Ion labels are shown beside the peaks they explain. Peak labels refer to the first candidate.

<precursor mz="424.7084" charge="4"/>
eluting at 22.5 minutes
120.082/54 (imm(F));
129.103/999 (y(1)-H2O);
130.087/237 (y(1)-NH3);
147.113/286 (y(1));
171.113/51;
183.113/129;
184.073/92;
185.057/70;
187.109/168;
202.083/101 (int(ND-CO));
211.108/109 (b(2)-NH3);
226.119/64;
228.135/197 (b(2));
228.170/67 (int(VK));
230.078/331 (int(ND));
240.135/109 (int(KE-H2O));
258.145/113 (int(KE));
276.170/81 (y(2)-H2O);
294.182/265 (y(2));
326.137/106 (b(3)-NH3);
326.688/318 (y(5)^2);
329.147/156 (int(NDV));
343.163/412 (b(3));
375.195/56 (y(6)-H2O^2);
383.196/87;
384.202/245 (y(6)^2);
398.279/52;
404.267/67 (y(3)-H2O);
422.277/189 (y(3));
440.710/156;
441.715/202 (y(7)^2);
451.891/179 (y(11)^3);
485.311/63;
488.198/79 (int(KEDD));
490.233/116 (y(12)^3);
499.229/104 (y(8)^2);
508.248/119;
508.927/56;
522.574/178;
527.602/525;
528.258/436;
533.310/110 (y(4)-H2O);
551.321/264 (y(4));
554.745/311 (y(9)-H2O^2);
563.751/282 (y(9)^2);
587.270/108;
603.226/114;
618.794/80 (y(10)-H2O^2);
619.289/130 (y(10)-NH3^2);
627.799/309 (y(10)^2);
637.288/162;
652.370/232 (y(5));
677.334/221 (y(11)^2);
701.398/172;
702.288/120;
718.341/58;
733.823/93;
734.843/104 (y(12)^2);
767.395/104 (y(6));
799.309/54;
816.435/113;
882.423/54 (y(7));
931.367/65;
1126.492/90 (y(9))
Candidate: INDVKEDDDTEKFK, confident, 99%
PTMs: none | Formula: C72H114N18O29 | Backbone bonds with an ion: 12 of 13 | Protein match: TBC1 domain family member 9 (TBC1D9, Q6ZT07) | Position in protein: 129-142 | Taxon: Homo sapiens | Order not fixed by the main ion series: I1-N2

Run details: The sample was obtained from Homo sapiens. The proteins were cleaved with trypsin. Fragmentation technique: HCD.